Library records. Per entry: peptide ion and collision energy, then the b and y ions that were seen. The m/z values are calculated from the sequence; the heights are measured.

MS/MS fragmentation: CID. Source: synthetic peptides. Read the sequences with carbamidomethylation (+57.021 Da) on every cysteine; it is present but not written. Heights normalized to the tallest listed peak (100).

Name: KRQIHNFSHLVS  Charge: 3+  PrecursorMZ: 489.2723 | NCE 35
143.11 = 0.1 = b2 2+
205.12 = 4.4 = y2
207.13 = 0.1 = b3 2+
228.13 = 0.2 = y4 2+
285.20 = 0.2 = b2
318.20 = 1.6 = y3
332.21 = 4.7 = b5 2+
345.18 = 0.4 = y6 2+
389.23 = 2.2 = b6 2+
402.21 = 0.6 = y7 2+
413.26 = 0.5 = b3
462.76 = 2.5 = b7 2+
506.28 = 1.4 = b8 2+
526.35 = 0.9 = b4
527.28 = 0.5 = y9 2+
542.29 = 0.7 = y5
574.81 = 43.9 = b9 2+
591.31 = 1.2 = y10 2+
631.35 = 100.0 = b10 2+
663.40 = 0.9 = b5
669.36 = 2.1 = y11 2+
680.88 = 17.5 = b11 2+
689.36 = 1.1 = y6
777.45 = 0.2 = b6
803.40 = 1.3 = y7
924.52 = 0.1 = b7
940.46 = 0.1 = y8
1011.55 = 0.1 = b8
1053.55 = 0.1 = y9
1148.61 = 0.1 = b9
1181.61 = 0.1 = y10
1261.69 = 0.1 = b10

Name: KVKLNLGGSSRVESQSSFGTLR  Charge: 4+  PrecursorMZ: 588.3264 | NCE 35
175.12 = 2.9 = y1
178.64 = 0.1 = b3 2+
195.13 = 0.4 = y3 2+
195.14 = 0.4 = b5 3+
228.17 = 3.5 = b2
232.83 = 0.4 = b6 3+
235.18 = 1.2 = b4 2+
288.20 = 7.3 = y2
292.20 = 0.5 = b5 2+
297.17 = 8.1 = y5 2+
299.86 = 0.9 = b9 3+
348.74 = 4.7 = b6 2+
356.27 = 2.1 = b3
377.25 = 3.4 = b7 2+
380.90 = 2.5 = b11 3+
384.21 = 4.6 = y7 2+
389.25 = 11.3 = y3
405.76 = 2.1 = b8 2+
413.92 = 2.7 = b12 3+
446.27 = 75.5 = y4
448.24 = 5.8 = y8 2+
449.28 = 2.9 = b9 2+
456.24 = 5.5 = y12 3+
469.35 = 4.5 = b4
485.25 = 0.8 = y13 3+
485.95 = 17.7 = b14 3+
491.75 = 11.7 = y9 2+
492.80 = 3.5 = b10 2+
514.26 = 7.5 = y14 3+
528.63 = 29.0 = b15 3+
533.27 = 3.6 = y15 3+
552.28 = 33.7 = y16 3+
556.27 = 12.8 = y10 2+
557.64 = 20.7 = b16 3+
583.39 = 0.1 = b5
589.97 = 0.2 = y17 3+
593.34 = 42.7 = y5
605.81 = 2.5 = y11 2+
620.38 = 7.2 = b12 2+
635.68 = 6.8 = b18 3+
654.68 = 6.5 = b19 3+
665.68 = 3.0 = y19 3+
680.37 = 38.2 = y6
684.90 = 8.6 = b13 2+
688.37 = 6.4 = b20 3+
696.48 = 8.6 = b6
708.38 = 17.1 = y20 3+
727.37 = 17.5 = y13 2+
728.42 = 13.0 = b14 2+
741.40 = 60.4 = y21 3+
753.50 = 9.5 = b7
767.40 = 33.2 = y7
770.89 = 8.6 = y14 2+
792.45 = 43.5 = b15 2+
799.40 = 56.2 = y15 2+
810.52 = 7.6 = b8
827.91 = 100.0 = y16 2+
835.96 = 18.8 = b16 2+
879.48 = 22.8 = b17 2+
884.45 = 6.3 = y17 2+
895.46 = 1.4 = y8
897.55 = 0.5 = b9
941.47 = 2.3 = y18 2+
953.01 = 1.4 = b18 2+
981.52 = 1.0 = b19 2+
982.50 = 2.1 = y9
984.58 = 0.5 = b10
998.02 = 2.2 = y19 2+
1088.59 = 0.2 = b21 2+
1111.54 = 0.2 = y10
1111.60 = 0.2 = y21 2+
1140.68 = 0.2 = b11
1210.61 = 0.2 = y11
1366.71 = 0.1 = y12
1453.74 = 0.1 = y13
1455.83 = 0.1 = b14

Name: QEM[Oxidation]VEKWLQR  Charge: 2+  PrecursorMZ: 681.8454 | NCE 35
258.11 = 8.7 = b2
303.18 = 14.3 = y2
365.72 = 2.2 = y5 2+
381.18 = 1.9 = b6 2+
405.14 = 9.2 = b3
416.26 = 41.4 = y3
430.24 = 4.7 = y6 2+
474.22 = 0.7 = b7 2+
479.78 = 5.7 = y7 2+
504.21 = 6.8 = b4
553.29 = 100.0 = y8 2+
594.79 = 3.2 = b9 2+
602.34 = 91.8 = y4
617.82 = 15.2 = y9 2+
633.25 = 25.6 = b5
730.44 = 71.8 = y5
761.35 = 4.7 = b6
859.48 = 51.5 = y6
947.43 = 7.0 = b7
958.55 = 23.6 = y7
1060.51 = 6.4 = b8
1105.58 = 18.3 = y8
1188.57 = 8.2 = b9
1234.62 = 1.0 = y9

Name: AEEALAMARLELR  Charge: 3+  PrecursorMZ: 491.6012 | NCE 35
144.61 = 0.1 = y2 2+
175.12 = 1.2 = y1
201.09 = 13.5 = b2
209.13 = 0.1 = y3 2+
288.20 = 2.5 = y2
330.13 = 2.8 = b3
343.72 = 1.0 = y5 2+
379.24 = 3.0 = y6 2+
401.17 = 4.4 = b4
417.25 = 2.0 = y3
444.76 = 7.3 = y7 2+
472.24 = 10.4 = b9 2+
480.28 = 18.1 = y8 2+
514.25 = 2.6 = b5
530.33 = 1.7 = y4
536.82 = 15.1 = y9 2+
572.34 = 23.1 = y10 2+
585.29 = 2.9 = b6
593.30 = 1.1 = b11 2+
636.86 = 100.0 = y11 2+
649.84 = 0.4 = b12 2+
686.43 = 2.0 = y5
701.38 = 3.2 = y12 2+
716.33 = 0.6 = b7
757.47 = 0.2 = y6
787.37 = 0.5 = b8
888.51 = 0.1 = y7
943.47 = 0.1 = b9
1056.55 = 0.1 = b10

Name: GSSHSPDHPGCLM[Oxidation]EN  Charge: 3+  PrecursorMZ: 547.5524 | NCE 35
262.10 = 4.2 = y2
277.12 = 0.7 = b6 2+
334.64 = 0.4 = b7 2+
369.15 = 0.4 = b4
403.16 = 1.3 = b8 2+
409.14 = 4.6 = y3
456.18 = 0.7 = b5
480.20 = 0.8 = b10 2+
487.20 = 0.3 = y8 2+
522.22 = 1.1 = y4
560.22 = 3.1 = b11 2+
616.76 = 23.9 = b12 2+
636.75 = 0.1 = y11 2+
668.26 = 0.6 = b7
682.25 = 0.4 = y5
690.28 = 63.2 = b13 2+
739.27 = 0.4 = y6
748.80 = 0.7 = y13 2+
754.80 = 100.0 = b14 2+
805.32 = 1.1 = b8
836.33 = 0.4 = y7
1232.51 = 0.1 = b12

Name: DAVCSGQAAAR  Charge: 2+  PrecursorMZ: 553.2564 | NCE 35
175.12 = 4.6 = y1
187.07 = 11.8 = b2
246.16 = 16.8 = y2
286.14 = 25.2 = b3
287.16 = 2.8 = y6 2+
317.19 = 12.9 = y3
388.23 = 16.2 = y4
410.69 = 34.1 = y8 2+
446.17 = 16.5 = b4
460.22 = 76.0 = y9 2+
495.74 = 3.5 = y10 2+
516.29 = 7.0 = y5
533.20 = 10.8 = b5
573.31 = 29.0 = y6
590.22 = 2.7 = b6
660.34 = 51.8 = y7
718.28 = 8.1 = b7
789.32 = 9.9 = b8
820.37 = 100.0 = y8
860.36 = 16.4 = b9
919.44 = 3.7 = y9
931.39 = 8.3 = b10
990.48 = 0.1 = y10

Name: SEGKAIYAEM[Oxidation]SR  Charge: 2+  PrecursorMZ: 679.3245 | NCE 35
217.08 = 2.1 = b2
262.15 = 1.6 = y2
274.10 = 2.4 = b3
375.20 = 0.1 = b7 2+
386.67 = 0.8 = y6 2+
402.20 = 13.8 = b4
409.19 = 8.4 = y3
410.71 = 0.1 = b8 2+
473.24 = 29.8 = b5
475.23 = 0.8 = b9 2+
478.73 = 0.5 = y8 2+
538.23 = 12.2 = y4
542.78 = 9.2 = y9 2+
571.29 = 76.2 = y10 2+
586.32 = 45.2 = b6
592.27 = 1.1 = b11 2+
609.27 = 34.2 = y5
635.81 = 1.9 = y11 2+
749.38 = 15.5 = b7
772.33 = 100.0 = y6
820.42 = 6.4 = b8
885.41 = 63.6 = y7
949.46 = 4.4 = b9
956.45 = 80.2 = y8
1084.55 = 0.9 = y9
1096.50 = 1.7 = b10
1141.57 = 3.9 = y10
1183.53 = 1.5 = b11

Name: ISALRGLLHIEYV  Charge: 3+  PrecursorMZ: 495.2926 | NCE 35
201.12 = 5.4 = b2
271.18 = 0.5 = b5 2+
272.16 = 0.5 = b3
281.15 = 13.5 = y2
356.23 = 1.4 = b7 2+
385.24 = 0.3 = b4
387.21 = 0.6 = y6 2+
410.19 = 2.1 = y3
412.77 = 0.6 = b8 2+
443.76 = 1.6 = y7 2+
472.27 = 1.5 = y8 2+
481.30 = 9.1 = b9 2+
523.28 = 1.1 = y4
537.84 = 6.0 = b10 2+
541.35 = 0.4 = b5
550.32 = 1.1 = y9 2+
598.37 = 1.1 = b6
602.36 = 40.3 = b11 2+
606.86 = 4.3 = y10 2+
642.38 = 35.0 = y11 2+
660.34 = 2.0 = y5
683.90 = 100.0 = b12 2+
685.89 = 75.1 = y12 2+
711.45 = 0.9 = b7
773.42 = 0.9 = y6
824.54 = 1.5 = b8
886.50 = 0.1 = y7
943.52 = 0.2 = y8
961.59 = 0.6 = b9

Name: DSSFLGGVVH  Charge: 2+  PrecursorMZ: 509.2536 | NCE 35
156.08 = 4.3 = y1
203.07 = 2.3 = b2
255.15 = 4.4 = y2
290.10 = 6.2 = b3
291.17 = 0.8 = y6 2+
354.21 = 3.5 = y3
364.71 = 2.8 = y7 2+
408.22 = 5.3 = y8 2+
411.24 = 14.2 = y4
437.17 = 23.5 = b4
451.74 = 3.6 = y9 2+
468.26 = 100.0 = y5
550.25 = 51.8 = b5
581.34 = 61.2 = y6
607.27 = 7.3 = b6
664.29 = 3.4 = b7
728.41 = 61.9 = y7
763.36 = 2.3 = b8
815.44 = 10.2 = y8
862.43 = 4.2 = b9

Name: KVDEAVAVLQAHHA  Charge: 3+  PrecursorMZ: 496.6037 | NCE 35
172.10 = 0.3 = b3 2+
182.59 = 0.7 = y3 2+
218.11 = 2.2 = y4 2+
227.11 = 20.6 = y2
228.17 = 4.7 = b2
272.14 = 0.6 = b5 2+
282.14 = 8.6 = y5 2+
321.68 = 12.5 = b6 2+
338.68 = 53.8 = y6 2+
343.20 = 4.7 = b3
357.20 = 13.5 = b7 2+
364.17 = 29.1 = y3
388.21 = 29.5 = y7 2+
406.73 = 22.1 = b8 2+
423.73 = 19.9 = y8 2+
435.21 = 68.7 = y4
463.27 = 12.4 = b9 2+
472.24 = 3.4 = b4
473.27 = 21.4 = y9 2+
508.79 = 5.8 = y10 2+
527.30 = 5.2 = b10 2+
543.28 = 18.6 = b5
562.82 = 3.4 = b11 2+
563.27 = 94.0 = y5
573.31 = 11.3 = y11 2+
630.82 = 38.1 = y12 2+
631.35 = 58.6 = b12 2+
642.35 = 41.2 = b6
676.35 = 100.0 = y6
680.35 = 70.7 = y13 2+
699.88 = 8.0 = b13 2+
713.38 = 97.5 = b7
775.42 = 24.5 = y7
812.45 = 93.6 = b8
846.46 = 19.8 = y8
925.54 = 11.5 = b9
945.53 = 1.9 = y9
1016.56 = 0.5 = y10
1053.59 = 1.2 = b10
1124.63 = 1.4 = b11
1145.61 = 0.1 = y11
1261.69 = 0.1 = b12

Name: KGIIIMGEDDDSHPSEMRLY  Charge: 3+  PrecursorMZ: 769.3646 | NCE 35
226.14 = 1.2 = y3 2+
263.19 = 0.6 = b5 2+
295.17 = 2.2 = y2
299.21 = 2.5 = b3
356.18 = 1.1 = y5 2+
357.22 = 1.5 = b7 2+
399.69 = 0.8 = y6 2+
412.29 = 7.0 = b4
448.22 = 9.7 = y7 2+
451.27 = 1.5 = y3
479.26 = 3.7 = b9 2+
516.75 = 3.7 = y8 2+
525.38 = 6.0 = b5
560.27 = 19.2 = y9 2+
582.31 = 13.6 = y4
594.28 = 2.1 = b11 2+
617.78 = 14.0 = y10 2+
637.80 = 2.3 = b12 2+
656.42 = 11.7 = b6
675.29 = 12.3 = y11 2+
706.33 = 18.0 = b13 2+
711.35 = 4.9 = y5
713.44 = 4.0 = b7
732.81 = 9.8 = y12 2+
797.33 = 2.7 = y13 2+
798.37 = 9.0 = b15 2+
798.38 = 9.0 = y6
825.84 = 26.7 = y14 2+
842.48 = 2.8 = b8
862.89 = 8.7 = b16 2+
891.36 = 25.9 = y15 2+
895.43 = 100.0 = y7
928.41 = 1.9 = b17 2+
947.90 = 28.2 = y16 2+
957.51 = 8.9 = b9
1004.44 = 18.3 = y17 2+
1006.46 = 1.9 = b18 2+
1032.49 = 2.8 = y8
1060.98 = 8.9 = y18 2+
1063.01 = 1.5 = b19 2+
1072.53 = 7.5 = b10
1089.50 = 33.1 = y19 2+
1119.53 = 3.6 = y9
1187.56 = 18.1 = b11
1234.55 = 1.8 = y10
1274.59 = 9.7 = b12
1349.58 = 0.8 = y11
1411.65 = 2.2 = b13
1464.61 = 1.0 = y12
1593.65 = 0.4 = y13
1650.67 = 1.3 = y14
1781.71 = 0.2 = y15
1894.79 = 0.2 = y16

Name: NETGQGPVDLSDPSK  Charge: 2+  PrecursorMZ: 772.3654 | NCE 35
234.14 = 1.1 = y2
244.09 = 9.6 = b2
331.20 = 36.2 = y3
345.14 = 7.9 = b3
381.19 = 0.1 = y7 2+
402.16 = 3.0 = b4
446.22 = 12.7 = y4
479.25 = 1.1 = y9 2+
530.22 = 15.5 = b5
533.26 = 23.5 = y5
571.79 = 3.3 = y11 2+
587.24 = 8.9 = b6
600.30 = 4.0 = y12 2+
646.34 = 19.1 = y6
650.82 = 90.5 = y13 2+
684.29 = 2.2 = b7
715.34 = 7.1 = y14 2+
761.37 = 26.8 = y7
783.36 = 2.8 = b8
860.44 = 1.1 = y8
898.39 = 10.9 = b9
957.49 = 41.6 = y9
1011.47 = 11.1 = b10
1014.51 = 100.0 = y10
1098.51 = 6.7 = b11
1142.57 = 9.1 = y11
1199.59 = 40.0 = y12
1213.53 = 32.6 = b12
1300.64 = 27.6 = y13
1310.59 = 0.3 = b13
1397.62 = 1.8 = b14

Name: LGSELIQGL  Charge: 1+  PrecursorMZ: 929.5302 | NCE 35
258.14 = 0.1 = b3
317.18 = 4.8 = y3
387.19 = 13.9 = b4
430.27 = 14.1 = y4
500.27 = 45.5 = b5
543.35 = 8.0 = y5
613.36 = 74.7 = b6
672.39 = 2.2 = y6
741.41 = 100.0 = b7
759.42 = 4.2 = y7
798.44 = 41.1 = b8
816.45 = 5.1 = y8